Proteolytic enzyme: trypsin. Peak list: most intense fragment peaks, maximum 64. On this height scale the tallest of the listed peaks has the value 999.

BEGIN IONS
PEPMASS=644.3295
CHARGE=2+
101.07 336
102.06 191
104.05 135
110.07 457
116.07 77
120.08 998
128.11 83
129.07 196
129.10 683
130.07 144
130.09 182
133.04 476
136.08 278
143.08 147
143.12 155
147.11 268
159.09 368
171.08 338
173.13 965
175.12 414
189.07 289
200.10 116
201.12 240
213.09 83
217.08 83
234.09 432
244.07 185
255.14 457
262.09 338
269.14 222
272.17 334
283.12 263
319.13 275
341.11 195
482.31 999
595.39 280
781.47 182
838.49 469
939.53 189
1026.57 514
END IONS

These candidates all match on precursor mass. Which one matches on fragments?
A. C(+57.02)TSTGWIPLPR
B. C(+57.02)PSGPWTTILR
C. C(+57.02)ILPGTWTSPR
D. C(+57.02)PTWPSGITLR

A = C(+57.02)TSTGWIPLPR. Count of matched b and y ions: 9 for A, 1 for B, 2 for C and 1 for D.

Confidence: confident
Fragment assignments: {"133.04": "a1", "159.09": "immonium W", "175.12": "y1", "234.09": "a2", "244.07": "b2-H2O", "255.14": "y2-NH3", "262.09": "b2", "272.17": "y2", "482.31": "y4", "595.39": "y5", "781.47": "y6", "838.49": "y7", "939.53": "y8", "1026.57": "y9"}